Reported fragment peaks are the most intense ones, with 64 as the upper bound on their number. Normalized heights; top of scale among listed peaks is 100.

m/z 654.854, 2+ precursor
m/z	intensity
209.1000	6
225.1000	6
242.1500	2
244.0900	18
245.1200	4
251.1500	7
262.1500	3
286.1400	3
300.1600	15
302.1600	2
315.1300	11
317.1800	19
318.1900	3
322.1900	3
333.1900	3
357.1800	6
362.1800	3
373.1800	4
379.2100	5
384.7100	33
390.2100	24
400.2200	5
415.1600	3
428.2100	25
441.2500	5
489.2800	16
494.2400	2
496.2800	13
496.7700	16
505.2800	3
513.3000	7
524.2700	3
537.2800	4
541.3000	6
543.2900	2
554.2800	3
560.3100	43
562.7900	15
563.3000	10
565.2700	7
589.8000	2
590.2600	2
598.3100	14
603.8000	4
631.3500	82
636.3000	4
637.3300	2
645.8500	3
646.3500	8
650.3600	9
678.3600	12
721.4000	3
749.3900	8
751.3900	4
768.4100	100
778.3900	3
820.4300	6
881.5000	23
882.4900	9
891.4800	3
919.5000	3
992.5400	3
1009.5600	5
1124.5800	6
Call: LADQLHAAVGASR
Confidence: high, 99%
Other possibilities: none
Calculated mass: 1307.6946 Da
Explained intensity: 83%
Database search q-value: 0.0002
Protein match: Electron transfer flavoprotein subunit alpha, mitochondrial (Etfa, P13803)
Residues: 237-249
Species: Rattus norvegicus
Precursor neutral mass: 1307.693 Da
Cleavage: one end was not made by the enzyme
Order taken from the database: S12-R13
Explained peaks:
209.1000	6	?
225.1000	6	?
242.1500	2	int. QL
244.0900	18	?
245.1200	4	y2-NH3
251.1500	7	int. LH
262.1500	3	y2
286.1400	3	?
300.1600	15	b3
302.1600	2	?
315.1300	11	int. ADQ
317.1800	19	?
318.1900	3	?
322.1900	3	int. LHA
333.1900	3	y3
357.1800	6	?
362.1800	3	?
373.1800	4	y4-NH3
379.2100	5	int. QLH
384.7100	33	y8^2
390.2100	24	y4
400.2200	5	a4
415.1600	3	?
428.2100	25	b4
441.2500	5	y9^2
489.2800	16	y5
494.2400	2	?
496.2800	13	y10-H2O^2
496.7700	16	y10-NH3^2
505.2800	3	y10^2
513.3000	7	a5
524.2700	3	b5-NH3
537.2800	4	?
541.3000	6	b5
543.2900	2	y6-NH3
554.2800	3	y11-NH3^2
560.3100	43	y6
562.7900	15	y11^2
563.3000	10	?
565.2700	7	?
589.8000	2	y12-NH3^2
590.2600	2	?
598.3100	14	y12^2
603.8000	4	?
631.3500	82	y7
636.3000	4	?
637.3300	2	?
645.8500	3	parent-H2O^2
646.3500	8	parent-NH3^2
650.3600	9	a6
678.3600	12	b6
721.4000	3	a7
749.3900	8	b7
751.3900	4	y8-NH3
768.4100	100	y8
778.3900	3	?
820.4300	6	b8
881.5000	23	y9
882.4900	9	?
891.4800	3	?
919.5000	3	b9
992.5400	3	y10-NH3
1009.5600	5	y10
1124.5800	6	y11

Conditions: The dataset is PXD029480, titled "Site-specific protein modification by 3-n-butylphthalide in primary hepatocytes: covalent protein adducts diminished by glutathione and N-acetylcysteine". Sample origin: Rattus norvegicus. Digestion of the proteins employed trypsin. MS used: Q Exactive HF-X.